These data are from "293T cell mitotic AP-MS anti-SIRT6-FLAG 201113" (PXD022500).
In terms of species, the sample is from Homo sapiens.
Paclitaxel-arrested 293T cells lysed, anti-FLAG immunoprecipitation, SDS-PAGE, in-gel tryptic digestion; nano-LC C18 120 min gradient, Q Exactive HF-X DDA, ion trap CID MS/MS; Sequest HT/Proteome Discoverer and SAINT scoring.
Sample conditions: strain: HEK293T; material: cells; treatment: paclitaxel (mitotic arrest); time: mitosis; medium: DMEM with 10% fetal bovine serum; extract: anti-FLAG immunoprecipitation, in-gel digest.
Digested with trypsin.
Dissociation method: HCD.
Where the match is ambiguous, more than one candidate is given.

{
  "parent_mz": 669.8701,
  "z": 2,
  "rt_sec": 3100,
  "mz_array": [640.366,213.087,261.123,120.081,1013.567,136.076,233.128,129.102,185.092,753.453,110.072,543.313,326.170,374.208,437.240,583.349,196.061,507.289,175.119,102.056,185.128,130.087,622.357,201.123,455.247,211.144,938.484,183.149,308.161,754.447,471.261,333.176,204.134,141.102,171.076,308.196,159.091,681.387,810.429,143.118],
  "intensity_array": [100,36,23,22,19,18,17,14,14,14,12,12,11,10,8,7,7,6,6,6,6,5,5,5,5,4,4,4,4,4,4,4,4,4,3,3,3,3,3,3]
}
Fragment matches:
y1-H2O	129.10
y1-NH3	130.09
immonium Y	136.08
int PI-CO	183.15
a2	185.09
int PI	211.14
b2	213.09
int PY-CO	233.13
int PY	261.12
b3-H2O	308.16
int PIP	308.20
b3	326.17
y2	333.18
int IPY	374.21
int PIPY	471.26
y8++	507.29
y4	543.31
y5-H2O	622.36
y5	640.37
y6	753.45
y8	1013.57
Peptide matches:
  DPIPYLPPLE[Carbamidomethyl]K (75%)
  other (25%)